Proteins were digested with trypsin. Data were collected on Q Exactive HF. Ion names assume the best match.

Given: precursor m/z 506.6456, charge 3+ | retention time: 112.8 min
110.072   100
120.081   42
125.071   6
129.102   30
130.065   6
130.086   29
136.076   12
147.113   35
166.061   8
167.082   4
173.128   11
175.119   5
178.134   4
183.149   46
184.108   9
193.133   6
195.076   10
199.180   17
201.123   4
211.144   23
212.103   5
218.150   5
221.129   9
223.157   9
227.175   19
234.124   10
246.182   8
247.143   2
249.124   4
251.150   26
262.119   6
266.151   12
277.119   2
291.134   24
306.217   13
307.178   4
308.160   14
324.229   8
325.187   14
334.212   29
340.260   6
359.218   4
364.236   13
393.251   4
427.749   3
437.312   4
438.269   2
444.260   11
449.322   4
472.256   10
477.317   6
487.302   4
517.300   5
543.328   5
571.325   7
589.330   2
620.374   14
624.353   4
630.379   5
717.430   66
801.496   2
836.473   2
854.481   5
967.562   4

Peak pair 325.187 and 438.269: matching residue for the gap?
The match is leucine or isoleucine (L/I): gap 113.082, residue mass 113.084.

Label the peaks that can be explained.
147.113 (y1 +K), 246.182 (y2 +V), 393.251 (y3 +F), 620.374 (y6 +LGG), 717.430 (y7 +P), 359.218 (y7^2), 854.481 (y8 +H), 427.749 (y8^2), 967.562 (y9 +L), 212.103 (b2 +NP), 325.187 (b3 +I), 438.269 (b4 +L), 801.496 (b7 +LLH), 129.102 (y1-H2O), 130.086 (y1-NH3), 195.076 (b2-NH3), 307.178 (b3-H2O), 308.160 (b3-NH3), 184.108 (a2), 183.149 (int PI-CO), 199.180 (int IL-CO), 211.144 (int PI), 223.157 (int LH-CO), 227.175 (int IL), 247.143 (int FV), 251.150 (int LH), 262.119 (int GGF), 324.229 (int PIL), 340.260 (int ILL), 364.236 (int LLH), 437.312 (int PILL), 472.256 (int PLGGF), 477.317 (int LLLH), 571.325 (int PLGGFV), 110.072 (imm. H), 120.081 (imm. F)

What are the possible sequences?
NPILLLHPLGGFVK
Confidence: 0.99

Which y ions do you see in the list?
y1, y2, y3, y6, y7, y8 and y9.

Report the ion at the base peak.
The peak at m/z 110.072 is imm. H: the immonium ion of histidine.

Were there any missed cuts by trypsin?
There are none.